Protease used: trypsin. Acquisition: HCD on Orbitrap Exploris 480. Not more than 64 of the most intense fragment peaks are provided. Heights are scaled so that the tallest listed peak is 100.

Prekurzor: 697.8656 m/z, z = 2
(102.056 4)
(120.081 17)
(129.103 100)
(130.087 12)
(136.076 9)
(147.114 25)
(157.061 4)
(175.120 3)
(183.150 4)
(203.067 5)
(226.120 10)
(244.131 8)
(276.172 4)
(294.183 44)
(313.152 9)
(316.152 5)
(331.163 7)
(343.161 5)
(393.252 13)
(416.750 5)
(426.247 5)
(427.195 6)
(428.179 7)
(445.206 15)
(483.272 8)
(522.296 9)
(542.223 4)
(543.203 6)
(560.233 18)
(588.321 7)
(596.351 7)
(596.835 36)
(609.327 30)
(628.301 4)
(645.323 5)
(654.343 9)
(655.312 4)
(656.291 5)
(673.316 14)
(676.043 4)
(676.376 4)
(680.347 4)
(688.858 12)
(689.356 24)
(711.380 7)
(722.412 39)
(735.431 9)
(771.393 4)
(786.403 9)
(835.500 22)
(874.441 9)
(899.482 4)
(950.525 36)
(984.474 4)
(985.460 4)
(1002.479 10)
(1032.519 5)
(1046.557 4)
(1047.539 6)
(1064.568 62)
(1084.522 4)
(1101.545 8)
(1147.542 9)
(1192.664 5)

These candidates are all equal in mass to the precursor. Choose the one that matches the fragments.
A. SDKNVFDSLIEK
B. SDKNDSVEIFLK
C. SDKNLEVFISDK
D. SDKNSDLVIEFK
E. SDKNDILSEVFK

E fits best. Count the b and y ions that match: 9 for A, 11 for B, 12 for C, 11 for D and 20 for E.

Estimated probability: 99%
Ions assigned: y1 at 147.11, y2 at 294.18, y3 at 393.25, y4 at 522.30, y5 at 609.33, y6 at 722.41, y7 at 835.50, y8 at 950.53, y9 at 1064.57, y10 at 1192.66, y10^2+ at 596.84, y11^2+ at 654.34, b2 at 203.07, b3 at 331.16, b4 at 445.21, b5 at 560.23, b6 at 673.32, b7 at 786.40, b9 at 1002.48, b10 at 1101.55, y1-18 at 129.10, y1-17 at 130.09, y2-18 at 276.17, y9-18 at 1046.56, y9-17 at 1047.54, y10-17^2+ at 588.32, b3-18 at 313.15, b4-18 at 427.20, b4-17 at 428.18, b5-18 at 542.22, b5-17 at 543.20, b6-18 at 655.31, b6-17 at 656.29, b9-18 at 984.47, b9-17 at 985.46, b10-17 at 1084.52, a6 at 645.32, precursor-18^2+ at 688.86, precursor-17^2+ at 689.36, internal-DK at 244.13, internal-SEV at 316.15, internal-NDI at 343.16, imm(E) at 102.06, imm(F) at 120.08
Apparently also in the isolation window: KVHAWIPIDGTYDLGPGPR (3+), giving y1 at 175.12, y4 at 426.25, y5 at 483.27, y6 at 596.35, y7 at 711.38, b6 at 735.43, y8 at 874.44, y10 at 1032.52, y11 at 1147.54